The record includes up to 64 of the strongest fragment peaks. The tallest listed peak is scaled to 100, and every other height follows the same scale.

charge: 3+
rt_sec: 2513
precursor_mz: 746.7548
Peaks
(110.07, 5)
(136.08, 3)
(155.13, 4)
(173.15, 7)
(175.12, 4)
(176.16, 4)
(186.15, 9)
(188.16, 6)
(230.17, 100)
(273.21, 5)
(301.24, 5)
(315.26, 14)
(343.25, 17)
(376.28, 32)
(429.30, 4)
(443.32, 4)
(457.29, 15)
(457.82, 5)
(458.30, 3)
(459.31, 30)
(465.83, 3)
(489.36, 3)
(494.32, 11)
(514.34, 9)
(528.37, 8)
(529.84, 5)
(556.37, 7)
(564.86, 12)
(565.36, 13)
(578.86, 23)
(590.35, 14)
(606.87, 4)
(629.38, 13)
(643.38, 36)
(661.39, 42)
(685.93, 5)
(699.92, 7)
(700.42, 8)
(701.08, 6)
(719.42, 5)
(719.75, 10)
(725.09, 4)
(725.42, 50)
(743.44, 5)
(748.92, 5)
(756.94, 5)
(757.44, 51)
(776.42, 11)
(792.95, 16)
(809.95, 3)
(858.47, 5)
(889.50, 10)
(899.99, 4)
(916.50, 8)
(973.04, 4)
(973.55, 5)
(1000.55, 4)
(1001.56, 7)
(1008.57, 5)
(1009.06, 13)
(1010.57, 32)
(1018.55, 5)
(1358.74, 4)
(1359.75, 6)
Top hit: (+229.16)-LNVK(+229.16)NEELDAMM(+15.99)K(+229.16)
Probability: 80%
Alternative assignments: (+229.16)-LNVK(+229.16)NEELDAM(+15.99)MK(+229.16) (15%)
Precursor neutral mass: 2237.243 Da
Peak identities (first sequence):
230.17  whole tag
315.26  a1
343.25  b1
376.28  y1
429.30  a2
457.29  b2
459.31  y2-CH4SO
514.34  b5(2+)
528.37  a3
556.37  b3
578.86  b6(2+)
590.35  y3-CH4SO
643.38  b7(2+)
661.39  y4-CH4SO
699.92  b8(2+)
700.42  VK(+229.16)NE internal
725.42  precursor-CH4SO(3+)
748.92  b9-NH3(2+)
757.44  b9(2+)
776.42  y5-CH4SO
792.95  b10(2+)
858.47  b11(2+)
889.50  y6-CH4SO
1018.55  y7-CH4SO

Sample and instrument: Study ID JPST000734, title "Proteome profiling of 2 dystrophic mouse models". This one is from Mus musculus. Sample details: strain: C57BL/6 background; material: tibialis anterior muscle; health: mixed: healthy and Duchenne muscular dystrophy models; time: 16 weeks of age; multiplexed genotypes: wild type, mdx, mdx52 (3 mice each); fraction: IEF fraction 69. Proteins were subjected to digestion with trypsin. The mass spectrometer used was Q Exactive, with HCD as the fragmentation method.